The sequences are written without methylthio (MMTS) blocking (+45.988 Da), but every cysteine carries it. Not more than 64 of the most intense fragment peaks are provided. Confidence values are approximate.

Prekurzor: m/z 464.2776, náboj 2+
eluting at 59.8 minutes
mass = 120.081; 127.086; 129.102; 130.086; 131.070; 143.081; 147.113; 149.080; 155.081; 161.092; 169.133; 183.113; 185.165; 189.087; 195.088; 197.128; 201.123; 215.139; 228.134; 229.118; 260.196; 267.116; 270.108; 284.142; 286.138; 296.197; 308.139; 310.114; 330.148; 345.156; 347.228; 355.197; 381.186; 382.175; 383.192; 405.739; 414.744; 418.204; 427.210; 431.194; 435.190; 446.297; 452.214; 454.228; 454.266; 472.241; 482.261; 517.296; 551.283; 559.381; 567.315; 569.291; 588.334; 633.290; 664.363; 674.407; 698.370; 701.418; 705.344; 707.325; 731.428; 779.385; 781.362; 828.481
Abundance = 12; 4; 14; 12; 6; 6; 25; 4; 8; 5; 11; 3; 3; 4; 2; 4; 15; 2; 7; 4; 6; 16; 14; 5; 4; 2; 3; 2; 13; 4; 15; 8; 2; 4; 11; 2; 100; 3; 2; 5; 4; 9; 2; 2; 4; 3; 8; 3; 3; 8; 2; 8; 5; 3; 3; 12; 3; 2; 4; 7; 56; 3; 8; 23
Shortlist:
- VPGDIVSIK | confident, 99%
Precursor error: -3.3 ppm
Share of listed intensity explained: 68%
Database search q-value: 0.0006
Peptide ends: one end was not made by the enzyme
Residues whose order the peaks leave open: none
Peak identities: 147.113 = y1, 260.196 = y2, 347.228 = y3, 446.297 = y4, 559.381 = y5, 674.407 = y6, 731.428 = y7, 828.481 = y8, 414.744 = y8++, 197.128 = b2, 482.261 = b5, 129.102 = y1-H2O, 130.086 = y1-NH3, 215.139 = y4-NH3++, 405.739 = y8-H2O++, 169.133 = a2, 454.266 = a5, 127.086 = internal PG-CO, 155.081 = internal PG, 183.113 = internal SI-H2O, 201.123 = internal SI, 229.118 = internal DI, 270.108 = internal PGD, 286.138 = internal GDI, 383.192 = internal PGDI, 569.291 = internal PGDIVS

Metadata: Origin (species): Marchantia polymorpha. enzyme=trypsin. MS instrument: Orbitrap Exploris 480 | fragmentation: HCD.